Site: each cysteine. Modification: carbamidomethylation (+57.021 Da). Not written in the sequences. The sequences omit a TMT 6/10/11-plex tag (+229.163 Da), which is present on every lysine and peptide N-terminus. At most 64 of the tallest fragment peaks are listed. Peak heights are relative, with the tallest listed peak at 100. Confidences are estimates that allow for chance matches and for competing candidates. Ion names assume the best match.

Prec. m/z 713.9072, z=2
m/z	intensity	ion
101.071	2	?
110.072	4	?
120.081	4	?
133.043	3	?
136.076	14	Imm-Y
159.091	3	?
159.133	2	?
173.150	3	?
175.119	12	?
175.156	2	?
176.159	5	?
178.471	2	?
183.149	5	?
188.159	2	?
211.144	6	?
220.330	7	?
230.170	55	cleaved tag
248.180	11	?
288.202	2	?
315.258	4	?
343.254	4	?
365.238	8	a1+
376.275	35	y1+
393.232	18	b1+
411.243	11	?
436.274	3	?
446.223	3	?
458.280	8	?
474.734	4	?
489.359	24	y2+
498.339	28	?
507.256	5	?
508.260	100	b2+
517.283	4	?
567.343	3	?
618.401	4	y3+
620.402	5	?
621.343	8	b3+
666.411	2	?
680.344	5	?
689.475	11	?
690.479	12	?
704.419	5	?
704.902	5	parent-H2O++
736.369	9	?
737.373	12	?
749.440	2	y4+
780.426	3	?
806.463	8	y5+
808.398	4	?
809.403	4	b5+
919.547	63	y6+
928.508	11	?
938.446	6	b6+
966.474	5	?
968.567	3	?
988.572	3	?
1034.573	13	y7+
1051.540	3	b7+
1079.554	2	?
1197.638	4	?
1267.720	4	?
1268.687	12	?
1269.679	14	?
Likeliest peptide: YN(deam)LGMELK
Estimated probability: 0.99
Elemental formula: C59[13C]8H109N11[15N]2O18S; Calculated mass: 1425.7943 Da; Precursor error: +3.9 ppm; Share of listed intensity explained: 57%; Bonds covered: 7 of 7; Protein: (Fe-S)-binding protein (DQK91_09065, A0A6P1ZGE9); Location: 428-435; Organism: Oceanidesulfovibrio marinus; Neutral mass: 1425.800 Da; Stretches of unproven order: none

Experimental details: In terms of species, the sample is from Oceanidesulfovibrio marinus. Sample details: run type: fraction series; strain: CS1; material: cells. Proteins were proteolysed with trypsin. These are HCD spectra acquired on Q Exactive Plus.